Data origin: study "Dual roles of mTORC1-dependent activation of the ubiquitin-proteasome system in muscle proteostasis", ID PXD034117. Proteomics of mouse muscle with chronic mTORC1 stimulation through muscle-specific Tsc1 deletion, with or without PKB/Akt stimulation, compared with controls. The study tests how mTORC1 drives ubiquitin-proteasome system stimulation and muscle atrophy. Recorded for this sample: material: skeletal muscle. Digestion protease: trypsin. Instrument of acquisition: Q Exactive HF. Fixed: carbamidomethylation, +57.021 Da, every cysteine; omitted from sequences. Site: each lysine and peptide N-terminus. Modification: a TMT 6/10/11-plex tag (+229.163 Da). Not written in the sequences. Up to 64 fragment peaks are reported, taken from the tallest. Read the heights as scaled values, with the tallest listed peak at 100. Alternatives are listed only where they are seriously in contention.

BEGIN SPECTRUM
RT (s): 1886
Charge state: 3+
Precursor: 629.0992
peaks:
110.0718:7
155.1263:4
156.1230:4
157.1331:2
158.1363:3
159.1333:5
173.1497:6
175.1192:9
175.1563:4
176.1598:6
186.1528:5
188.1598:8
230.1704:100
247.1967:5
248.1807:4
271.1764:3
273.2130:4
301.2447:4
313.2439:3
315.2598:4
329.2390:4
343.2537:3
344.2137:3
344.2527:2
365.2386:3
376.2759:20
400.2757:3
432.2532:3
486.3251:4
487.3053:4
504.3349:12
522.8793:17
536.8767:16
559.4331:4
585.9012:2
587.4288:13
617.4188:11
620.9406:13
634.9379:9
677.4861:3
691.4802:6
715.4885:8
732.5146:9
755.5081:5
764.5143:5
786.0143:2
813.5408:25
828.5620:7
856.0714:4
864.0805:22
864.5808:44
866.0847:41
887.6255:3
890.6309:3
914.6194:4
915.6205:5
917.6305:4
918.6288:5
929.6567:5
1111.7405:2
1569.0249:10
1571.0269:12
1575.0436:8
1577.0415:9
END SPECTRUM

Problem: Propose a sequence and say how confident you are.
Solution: KQKPVLQK
Match confidence: confident

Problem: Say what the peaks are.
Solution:
tag ion	230.1704
y1	376.2759
y2-H2O	486.3251
y2-NH3	487.3053
y2	504.3349
b3++	536.8767
a1	559.4331
y6++	585.9012
b1	587.4288
y3	617.4188
b5++	634.9379
b6++	691.4802
b2	715.4885
b7++	755.5081
y5	813.5408

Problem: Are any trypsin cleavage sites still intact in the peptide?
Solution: No cut occurred after K1, so the count is 1.